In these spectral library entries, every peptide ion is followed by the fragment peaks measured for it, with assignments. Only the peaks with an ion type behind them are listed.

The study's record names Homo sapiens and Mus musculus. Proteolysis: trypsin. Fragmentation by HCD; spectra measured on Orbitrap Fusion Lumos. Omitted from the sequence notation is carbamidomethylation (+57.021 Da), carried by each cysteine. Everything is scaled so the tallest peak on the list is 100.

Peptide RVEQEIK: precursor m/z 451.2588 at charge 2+
147.113|25(y1)  242.186|3(y2-H2O)  256.177|4(b2)  257.143|2(b4^2)  258.109|1(int(EQ))  260.197|23(y2)  321.664|3(b5^2)  371.230|1(y3-H2O)
385.220|9(b3)  442.254|2(precursor-H2O^2)  442.746|7(precursor-NH3^2)  496.252|1(b4-NH3)  500.272|1(y4-NH3)  513.278|19(b4)  517.297|2(y4)  614.326|21(a5)
625.294|6(b5-NH3)  642.320|100(b5)  646.341|2(y5)  727.409|16(a6)  738.376|2(b6-NH3)  745.409|1(y6)  755.404|31(b6)
Confidence: 99%

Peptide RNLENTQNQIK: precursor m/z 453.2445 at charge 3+
147.113|69(y1)  243.109|22(int(QN))  260.197|18(y2)  271.151|37(b2)  355.683|13(b6-H2O^2)  356.192|7(int(NQI))  356.240|38(a3)  364.689|13(b6^2)
371.229|13(y3-NH3)  384.235|100(b3)  388.255|19(y3)  477.229|7(b8-NH3^2)  485.279|20(a4)  502.299|69(y4)  513.278|100(b4)  599.326|8(a5)
610.295|9(b5-NH3)  613.332|39(y5-NH3)  627.321|88(b5)  710.358|11(b6-H2O)  728.368|14(b6)  731.404|26(y6)  827.437|7(y7-H2O)  828.425|11(y7-NH3)
845.447|17(y7)
Confidence: 99%

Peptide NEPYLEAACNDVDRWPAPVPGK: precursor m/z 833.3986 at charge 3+
147.113|7(y1)  204.134|8(y2)  216.098|28(a2)  226.082|14(b2-H2O)  233.129|29(int(PY-CO))  244.093|19(b2)  261.124|28(int(PY))  283.177|5(y3-H2O)
301.187|100(y3)  341.146|6(b3)  365.219|4(int(PAPV))  374.208|12(int(PYL))  497.309|12(y5)  503.251|12(int(EPYL))  574.288|5(int(PYLEA))  645.325|4(int(PYLEAA))
665.398|9(y7)  752.369|19(y20^3)  805.891|6(y14^2)  841.409|12(y15^2)  876.927|20(y16^2)  932.446|5(y17-H2O^2)  941.449|29(y17^2)  997.990|37(y18^2)
1007.575|8(y9)  1079.522|16(y19^2)  1122.597|5(y10)  1128.047|41(y20^2)  1221.674|5(y11)  1450.738|4(y13)  1610.767|5(y14)  1681.805|4(y15)
1752.843|4(y16)
Confidence: 99%

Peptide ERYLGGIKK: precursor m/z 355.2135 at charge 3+
147.113|26(y1)  223.160|17(y4^2)  242.186|7(int(IK))  251.671|14(y5^2)  257.198|14(y2-H2O)  258.181|7(y2-NH3)  268.141|38(b2-H2O)  269.125|46(b2-NH3)
275.208|43(y2)  286.151|100(b2)  388.292|7(y3)  421.220|36(a3)  431.204|49(b3-H2O)  445.313|23(y4)  449.214|97(b3)  502.335|80(y5)
534.304|12(a4)  544.289|5(b4-H2O)  562.298|7(b4)  601.308|4(b5-H2O)  615.420|4(y6)  619.319|7(b5)  648.345|4(a6)  658.331|6(b6-H2O)
676.341|20(b6)  761.429|10(a7)  789.424|4(b7)
Confidence: 99%

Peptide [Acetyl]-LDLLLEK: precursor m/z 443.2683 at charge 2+
147.113|30(y1)  243.134|6(a2)  258.145|12(y2-H2O)  276.155|20(y2)  342.202|23(int(DLL))  389.239|39(y3)  455.286|9(int(DLLL))  502.324|35(y4)
615.407|49(y5)  712.427|8(y6-H2O)  730.434|100(y6)
Confidence: 85%
Alternatives: [Acetyl]-IDILIEK [10%]